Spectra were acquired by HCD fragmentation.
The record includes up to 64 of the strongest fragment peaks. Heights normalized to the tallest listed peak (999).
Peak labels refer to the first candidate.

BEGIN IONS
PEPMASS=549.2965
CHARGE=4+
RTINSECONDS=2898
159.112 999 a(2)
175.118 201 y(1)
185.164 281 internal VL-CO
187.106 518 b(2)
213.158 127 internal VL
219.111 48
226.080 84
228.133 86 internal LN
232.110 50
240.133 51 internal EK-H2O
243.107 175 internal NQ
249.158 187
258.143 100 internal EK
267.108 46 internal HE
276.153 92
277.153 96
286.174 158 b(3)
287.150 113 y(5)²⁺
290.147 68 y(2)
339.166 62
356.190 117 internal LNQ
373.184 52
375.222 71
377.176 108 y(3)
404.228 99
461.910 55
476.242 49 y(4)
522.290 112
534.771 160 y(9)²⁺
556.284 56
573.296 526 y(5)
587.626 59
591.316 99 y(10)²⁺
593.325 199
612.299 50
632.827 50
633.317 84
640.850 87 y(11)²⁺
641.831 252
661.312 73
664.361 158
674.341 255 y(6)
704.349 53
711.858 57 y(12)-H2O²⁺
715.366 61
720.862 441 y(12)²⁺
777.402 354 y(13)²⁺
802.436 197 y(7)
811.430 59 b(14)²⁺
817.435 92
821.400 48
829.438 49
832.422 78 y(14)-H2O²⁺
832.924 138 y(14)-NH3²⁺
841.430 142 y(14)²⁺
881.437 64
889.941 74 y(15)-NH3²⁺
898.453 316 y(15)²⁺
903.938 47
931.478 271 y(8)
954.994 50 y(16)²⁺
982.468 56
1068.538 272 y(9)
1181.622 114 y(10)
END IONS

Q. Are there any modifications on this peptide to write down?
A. Yes, record carbamidomethylation on C8.

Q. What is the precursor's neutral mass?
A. Take the m/z, subtract 1.00728, multiply what remains by 4, and you get 2193.157 Da.

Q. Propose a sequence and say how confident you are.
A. SVVLNQLC(cam)VLHEKTPVSDR
ID confidence: very high, 99%
Close rivals: -

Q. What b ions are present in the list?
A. b2, b3 and b14.